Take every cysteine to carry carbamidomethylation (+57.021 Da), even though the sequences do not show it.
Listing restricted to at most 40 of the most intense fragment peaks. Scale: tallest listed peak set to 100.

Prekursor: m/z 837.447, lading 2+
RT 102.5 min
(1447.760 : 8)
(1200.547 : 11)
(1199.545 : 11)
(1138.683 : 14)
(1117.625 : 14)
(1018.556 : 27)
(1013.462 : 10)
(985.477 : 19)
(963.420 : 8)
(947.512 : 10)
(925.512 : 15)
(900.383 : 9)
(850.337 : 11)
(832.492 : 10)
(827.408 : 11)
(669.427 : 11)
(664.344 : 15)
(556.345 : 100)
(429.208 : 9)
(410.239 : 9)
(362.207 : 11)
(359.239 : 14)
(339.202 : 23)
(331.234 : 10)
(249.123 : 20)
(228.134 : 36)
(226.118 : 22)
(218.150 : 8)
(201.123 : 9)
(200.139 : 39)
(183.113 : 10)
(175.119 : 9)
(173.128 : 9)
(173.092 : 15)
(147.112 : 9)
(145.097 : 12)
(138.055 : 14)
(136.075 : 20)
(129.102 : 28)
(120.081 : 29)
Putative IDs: {"NLSGGQVADYIPQLAK": "confident"}
Matched intensity: 58%
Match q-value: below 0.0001
Protein: glutaminase (glsb, A0A8C4I5P8)
Location: 211-226
Explained peaks: 147.11 = y1; 218.15 = y2; 331.23 = y3; 556.35 = y5; 669.43 = y6; 832.49 = y7; 947.51 = y8; 1018.56 = y9; 1117.63 = y10; 228.13 = b2; 429.21 = b5; 129.10 = y1-H2O; 201.12 = y2-NH3; 200.14 = a2; 226.12 = int(PQ); 339.20 = int(IPQ); 410.24 = int(PQLA); 136.08 = immonium Y

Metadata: The sample was obtained from Dicentrarchus labrax. Conditions of this sample: material: liver; time: 85 days of feeding. The sample was digested using trypsin. Instrument used: Q Exactive.